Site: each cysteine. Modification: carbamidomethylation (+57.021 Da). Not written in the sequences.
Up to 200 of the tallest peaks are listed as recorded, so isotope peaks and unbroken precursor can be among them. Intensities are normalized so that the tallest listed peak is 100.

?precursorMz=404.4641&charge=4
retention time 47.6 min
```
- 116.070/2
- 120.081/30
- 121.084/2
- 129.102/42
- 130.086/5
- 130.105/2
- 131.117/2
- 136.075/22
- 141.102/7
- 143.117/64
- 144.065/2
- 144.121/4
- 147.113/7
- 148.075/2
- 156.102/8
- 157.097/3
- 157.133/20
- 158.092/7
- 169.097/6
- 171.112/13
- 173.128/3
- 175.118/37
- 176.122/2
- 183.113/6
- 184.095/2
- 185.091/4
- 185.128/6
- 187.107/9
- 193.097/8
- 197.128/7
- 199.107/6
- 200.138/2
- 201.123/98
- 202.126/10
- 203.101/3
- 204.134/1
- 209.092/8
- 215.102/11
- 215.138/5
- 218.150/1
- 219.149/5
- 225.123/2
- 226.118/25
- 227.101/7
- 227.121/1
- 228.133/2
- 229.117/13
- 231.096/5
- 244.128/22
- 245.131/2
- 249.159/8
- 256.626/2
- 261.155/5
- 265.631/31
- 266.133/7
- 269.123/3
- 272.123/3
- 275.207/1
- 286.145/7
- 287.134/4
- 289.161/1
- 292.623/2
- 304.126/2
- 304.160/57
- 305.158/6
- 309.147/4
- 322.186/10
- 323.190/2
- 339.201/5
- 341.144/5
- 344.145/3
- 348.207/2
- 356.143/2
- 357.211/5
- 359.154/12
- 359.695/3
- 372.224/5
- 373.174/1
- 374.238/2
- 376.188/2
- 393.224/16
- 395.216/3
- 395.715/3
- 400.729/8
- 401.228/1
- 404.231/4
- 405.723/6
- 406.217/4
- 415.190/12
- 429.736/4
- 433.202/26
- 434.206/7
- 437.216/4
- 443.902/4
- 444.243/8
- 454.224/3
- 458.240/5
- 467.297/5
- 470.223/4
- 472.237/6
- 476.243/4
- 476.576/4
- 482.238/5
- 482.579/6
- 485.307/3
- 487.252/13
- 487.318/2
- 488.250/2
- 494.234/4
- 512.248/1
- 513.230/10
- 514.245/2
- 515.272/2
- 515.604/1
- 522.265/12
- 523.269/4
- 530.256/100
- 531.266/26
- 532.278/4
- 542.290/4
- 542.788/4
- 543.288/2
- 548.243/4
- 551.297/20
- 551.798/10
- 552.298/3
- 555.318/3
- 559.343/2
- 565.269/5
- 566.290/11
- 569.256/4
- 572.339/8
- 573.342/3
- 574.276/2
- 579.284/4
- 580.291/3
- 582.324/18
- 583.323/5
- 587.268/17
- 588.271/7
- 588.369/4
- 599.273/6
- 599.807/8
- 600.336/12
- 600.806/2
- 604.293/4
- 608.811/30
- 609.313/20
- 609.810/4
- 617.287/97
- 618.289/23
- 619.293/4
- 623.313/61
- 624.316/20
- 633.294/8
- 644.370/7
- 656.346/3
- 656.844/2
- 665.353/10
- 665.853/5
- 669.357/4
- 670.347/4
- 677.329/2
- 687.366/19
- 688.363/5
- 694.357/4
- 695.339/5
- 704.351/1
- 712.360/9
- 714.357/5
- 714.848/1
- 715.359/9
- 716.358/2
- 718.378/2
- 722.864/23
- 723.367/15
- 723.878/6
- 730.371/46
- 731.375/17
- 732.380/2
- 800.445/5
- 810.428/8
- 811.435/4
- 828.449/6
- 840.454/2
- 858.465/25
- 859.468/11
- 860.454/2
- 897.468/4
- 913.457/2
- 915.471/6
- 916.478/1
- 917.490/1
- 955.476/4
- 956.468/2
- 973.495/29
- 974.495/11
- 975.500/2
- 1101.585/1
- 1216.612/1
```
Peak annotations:
m/z 175.118: y1
m/z 304.160: y2
m/z 433.202: y3
m/z 530.256: y4
m/z 265.631: y4++
m/z 617.287: y5
m/z 309.147: y5++
m/z 730.371: y6
m/z 858.465: y7
m/z 429.736: y7++
m/z 973.495: y8
m/z 487.252: y8++
m/z 1101.585: y9
m/z 551.297: y9++
m/z 1216.612: y10
m/z 608.811: y10++
m/z 665.353: y11++
m/z 443.902: y11+++
m/z 722.864: y12++
m/z 515.272: y13+++
m/z 171.112: b2
m/z 514.245: b5
m/z 656.346: b12++
m/z 158.092: y1-NH3
m/z 287.134: y2-NH3
m/z 415.190: y3-H2O
m/z 512.248: y4-H2O
m/z 513.230: y4-NH3
m/z 256.626: y4-H2O++
m/z 599.273: y5-H2O
m/z 712.360: y6-H2O
m/z 840.454: y7-H2O
m/z 955.476: y8-H2O
m/z 542.290: y9-H2O++
m/z 542.788: y9-NH3++
m/z 599.807: y10-H2O++
m/z 714.357: y12-NH3++
m/z 143.117: a2
m/z 157.097: internal-SP-CO
m/z 173.128: internal-LS-CO
m/z 183.113: internal-LS-H2O
m/z 185.091: internal-SP
m/z 187.107: internal-VD-CO
m/z 199.107: internal-PE-CO
m/z 201.123: internal-LS
m/z 209.092: internal-PE-H2O
m/z 215.102: internal-VD
m/z 227.101: internal-PE
m/z 229.117: internal-DI
m/z 244.128: internal-DK
m/z 344.145: internal-DID
m/z 356.143: internal-PEE
m/z 357.211: internal-IDK
m/z 359.154: internal-DKD
m/z 372.224: internal-KDK
m/z 444.243: internal-DKLS
m/z 472.237: internal-DIDK
m/z 485.307: internal-KDKL
m/z 144.121: a2 iso1
m/z 176.122: y1 iso1
m/z 202.126: internal-LS iso1
m/z 245.131: internal-DK iso1
m/z 266.133: y4++ iso1
m/z 434.206: y3 iso1
m/z 515.604: y13+++ iso1
m/z 543.288: y9-NH3++ iso1
m/z 551.798: y9++ iso1
m/z 552.298: y9++ iso2
m/z 609.313: y10++ iso1
m/z 609.810: y10++ iso2
m/z 618.289: y5 iso1
m/z 619.293: y5 iso2
m/z 656.844: b12++ iso1
m/z 665.853: y11++ iso1
m/z 723.367: y12++ iso1
m/z 731.375: y6 iso1
m/z 732.380: y6 iso2
m/z 859.468: y7 iso1
m/z 974.495: y8 iso1
m/z 975.500: y8 iso2
Possible identities:
1. AVDIDKDKLSPEER - high, 99%
Mods: none | Precursor error: +0.8 ppm | Share of listed intensity explained: 60% | Cleavages seen: 13 of 13 | Protein match: Polypeptide N-acetylgalactosaminyltransferase (MEDL_27625, A0A8S3RZH6) | Residues: 144-157

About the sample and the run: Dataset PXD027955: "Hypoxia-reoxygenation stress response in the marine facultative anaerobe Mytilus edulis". Origin (species): Mytilus edulis. The enzyme used for digestion was trypsin. For these measurements the instrument was Q Exactive.